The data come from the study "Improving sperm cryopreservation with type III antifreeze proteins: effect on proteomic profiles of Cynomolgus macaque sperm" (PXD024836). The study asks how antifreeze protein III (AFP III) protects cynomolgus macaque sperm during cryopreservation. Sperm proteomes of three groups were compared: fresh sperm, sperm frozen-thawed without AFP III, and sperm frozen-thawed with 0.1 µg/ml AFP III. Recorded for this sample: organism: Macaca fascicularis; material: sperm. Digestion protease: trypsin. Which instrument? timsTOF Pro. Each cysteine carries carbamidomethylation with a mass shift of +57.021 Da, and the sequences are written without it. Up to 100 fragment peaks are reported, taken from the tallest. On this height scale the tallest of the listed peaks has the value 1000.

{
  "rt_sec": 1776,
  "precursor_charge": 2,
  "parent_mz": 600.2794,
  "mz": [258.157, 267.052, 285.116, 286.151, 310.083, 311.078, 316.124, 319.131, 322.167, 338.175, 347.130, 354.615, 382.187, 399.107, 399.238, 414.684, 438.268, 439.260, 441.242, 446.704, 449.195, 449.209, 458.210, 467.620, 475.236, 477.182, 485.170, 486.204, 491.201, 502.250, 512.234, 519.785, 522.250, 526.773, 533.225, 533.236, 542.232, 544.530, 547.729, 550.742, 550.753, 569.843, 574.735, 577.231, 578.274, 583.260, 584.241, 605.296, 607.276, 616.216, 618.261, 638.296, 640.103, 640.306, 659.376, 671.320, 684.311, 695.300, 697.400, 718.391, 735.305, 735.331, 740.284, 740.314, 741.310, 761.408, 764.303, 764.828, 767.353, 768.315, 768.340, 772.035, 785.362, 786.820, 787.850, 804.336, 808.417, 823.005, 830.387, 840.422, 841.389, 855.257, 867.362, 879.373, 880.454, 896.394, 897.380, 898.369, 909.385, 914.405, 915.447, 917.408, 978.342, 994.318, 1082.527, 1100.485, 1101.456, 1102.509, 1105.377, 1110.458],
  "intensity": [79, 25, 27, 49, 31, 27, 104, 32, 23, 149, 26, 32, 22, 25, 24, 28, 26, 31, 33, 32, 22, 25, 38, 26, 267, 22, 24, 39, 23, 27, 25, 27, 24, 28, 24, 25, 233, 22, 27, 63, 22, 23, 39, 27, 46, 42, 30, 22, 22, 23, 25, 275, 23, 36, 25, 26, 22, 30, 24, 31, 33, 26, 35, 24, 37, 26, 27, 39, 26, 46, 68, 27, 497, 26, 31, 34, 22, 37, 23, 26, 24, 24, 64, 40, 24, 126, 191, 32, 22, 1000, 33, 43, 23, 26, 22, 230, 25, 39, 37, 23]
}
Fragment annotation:
- 258.157: a2
- 286.151: b2
- 316.124: int WE
- 338.175: y2
- 449.195: y6-NH3^2+
- 458.210: y3-NH3
- 475.236: y3
- 542.232: y7-NH3^2+
- 550.753: y7^2+
- 577.231: int EFYH
- 638.296: y4
- 768.340: y5-NH3
- 785.362: y5
- 896.394: y6-H2O
- 897.380: y6-NH3
- 914.405: y6
- 1100.485: y7
Rank 1: VWEFYHYR
Conf.: 99%
Elemental formula: C60H74N14O13
Monoisotopic mass: 1198.5560 Da
Intensity explained: 58%
Bonds covered: 6 of 7
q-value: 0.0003